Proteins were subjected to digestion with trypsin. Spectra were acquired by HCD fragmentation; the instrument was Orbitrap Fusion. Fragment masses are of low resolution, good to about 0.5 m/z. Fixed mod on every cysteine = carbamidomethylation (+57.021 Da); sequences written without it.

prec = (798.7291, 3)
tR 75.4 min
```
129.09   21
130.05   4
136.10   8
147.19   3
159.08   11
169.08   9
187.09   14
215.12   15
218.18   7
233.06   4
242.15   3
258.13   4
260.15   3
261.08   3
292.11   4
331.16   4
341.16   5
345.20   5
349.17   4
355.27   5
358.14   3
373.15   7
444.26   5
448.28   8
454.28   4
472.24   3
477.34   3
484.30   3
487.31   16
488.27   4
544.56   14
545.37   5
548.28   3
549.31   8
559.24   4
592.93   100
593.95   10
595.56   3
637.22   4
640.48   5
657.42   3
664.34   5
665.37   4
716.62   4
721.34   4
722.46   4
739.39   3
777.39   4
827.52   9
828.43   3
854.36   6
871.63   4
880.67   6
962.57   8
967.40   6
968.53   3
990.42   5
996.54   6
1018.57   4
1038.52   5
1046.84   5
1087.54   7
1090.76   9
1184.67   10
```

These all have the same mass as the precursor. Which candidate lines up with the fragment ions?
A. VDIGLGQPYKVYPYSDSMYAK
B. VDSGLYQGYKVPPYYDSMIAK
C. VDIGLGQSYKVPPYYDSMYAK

The answer is B, VDSGLYQGYKVPPYYDSMIAK.

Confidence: 0.99
Fragment matches: 592.93 [y10++] | 129.09 [y1-H2O] | 215.12 [b2] | 544.56 [y9++ or y14+++] | 187.09 [a2] | 1184.67 [y10] | 1090.76 [y19++] | 827.52 [y7] | 549.31 [y5] | 136.10 [immonium Y] | 218.18 [y2] | 1087.54 [y9] | 880.67 [y15++] | 990.42 [y8] | 664.34 [y6] | 341.16 [b4-H2O] | 454.28 [b5-H2O] | 1018.57 [y17++] | 147.19 [y1] | 472.24 [b5] | 828.43 [y7 isotope]